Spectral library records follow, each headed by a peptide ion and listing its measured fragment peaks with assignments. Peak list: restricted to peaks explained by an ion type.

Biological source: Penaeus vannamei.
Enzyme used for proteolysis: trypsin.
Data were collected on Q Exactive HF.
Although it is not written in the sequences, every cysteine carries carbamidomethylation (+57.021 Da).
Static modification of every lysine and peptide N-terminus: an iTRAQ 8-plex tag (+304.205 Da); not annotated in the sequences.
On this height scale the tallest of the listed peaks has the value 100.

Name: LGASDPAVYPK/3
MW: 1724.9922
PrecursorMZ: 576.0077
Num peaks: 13
136.08 100 immonium Y
274.69 53 y2²⁺
356.22 8 y3²⁺
418.29 22 b1
451.31 73 y1
475.32 10 b2
546.35 9 b3
548.37 76 y2
711.44 9 y3
748.41 53 b5
888.51 6 a7
916.50 41 b7
1015.58 10 b8
Assignment confidence: 99%

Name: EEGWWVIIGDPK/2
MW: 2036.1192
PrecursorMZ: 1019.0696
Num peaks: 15
159.09 7 immonium W
434.25 19 b1
451.31 15 y1
548.37 100 y2
563.30 10 b2
620.32 9 b3
720.42 5 y4
778.40 8 a4
806.40 14 b4
964.48 5 a5
992.48 14 b5
1091.54 16 b6
1204.63 11 b7
1317.71 5 b8
1489.76 10 b10
Assignment confidence: 99%

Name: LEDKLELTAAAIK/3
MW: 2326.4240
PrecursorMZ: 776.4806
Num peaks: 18
418.29 40 b1
451.31 100 y1
547.34 12 b2
547.83 13 b4²⁺
564.40 23 y2
604.38 17 b5²⁺
635.44 19 y3
662.36 26 b3
668.89 63 b6²⁺
706.48 19 y4
725.44 20 b7²⁺
766.96 14 b8-H2O²⁺
802.47 12 b9-H2O²⁺
811.48 20 b9²⁺
833.55 9 y10²⁺
847.00 24 b10²⁺
878.56 14 y6
882.52 23 b11²⁺
Assignment confidence: 99%

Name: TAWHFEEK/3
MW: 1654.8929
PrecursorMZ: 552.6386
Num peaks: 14
102.06 6 immonium E
110.07 100 immonium H
159.09 14 immonium W
400.72 20 b4²⁺
406.26 8 b1
451.31 36 y1
459.29 6 b2-H2O
477.30 24 b2
580.36 11 y2
635.38 12 a3
663.37 23 b3
709.40 13 y3
800.44 5 b4
856.47 13 y4
Assignment confidence: 99%

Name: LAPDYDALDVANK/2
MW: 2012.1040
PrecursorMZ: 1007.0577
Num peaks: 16
136.08 12 immonium Y
390.30 11 a1
418.29 100 b1
451.32 42 y1
461.34 10 a2
489.33 73 b2
565.36 25 y2
636.40 16 y3
701.41 12 b4
735.47 18 y4
850.49 7 y5
979.51 10 b6
1034.62 8 y7
1278.65 10 b9
1524.78 16 y11
1595.82 8 y12
Assignment confidence: 99%